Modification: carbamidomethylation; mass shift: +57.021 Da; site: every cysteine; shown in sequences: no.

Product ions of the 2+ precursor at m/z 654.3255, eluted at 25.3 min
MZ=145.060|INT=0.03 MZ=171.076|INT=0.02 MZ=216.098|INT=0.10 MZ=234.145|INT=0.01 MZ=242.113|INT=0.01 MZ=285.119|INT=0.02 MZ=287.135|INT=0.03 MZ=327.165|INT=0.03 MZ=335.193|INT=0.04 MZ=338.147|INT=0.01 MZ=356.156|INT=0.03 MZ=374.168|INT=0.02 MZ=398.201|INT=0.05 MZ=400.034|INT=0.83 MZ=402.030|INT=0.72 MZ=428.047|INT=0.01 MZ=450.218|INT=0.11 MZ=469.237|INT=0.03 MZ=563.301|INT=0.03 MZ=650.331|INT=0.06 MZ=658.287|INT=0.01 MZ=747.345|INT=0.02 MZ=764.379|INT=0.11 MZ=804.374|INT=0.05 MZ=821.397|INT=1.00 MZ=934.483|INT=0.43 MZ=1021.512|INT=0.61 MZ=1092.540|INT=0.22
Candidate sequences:
#1 SGAASLGNSIDTSK 99%
Bonds covered: 11 of 13; Order taken from the database: S1-G2, S13-K14
Explained peaks: y8 = 821.397 | y10 = 1021.512 | y9 = 934.483 | y11 = 1092.540 | y7 = 764.379 | y4 = 450.218 | b3 = 216.098 | y6 = 650.331 | y8-NH3 = 804.374 | y3 = 335.193 | y5 = 563.301 | b6-H2O = 469.237 | b5-H2O = 356.156 | b4 = 287.135 | b2 = 145.060 | b5 = 374.168 | y7-NH3 = 747.345 | y2 = 234.145

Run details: The proteins were cleaved with trypsin. Instrument for these spectra: Q Exactive.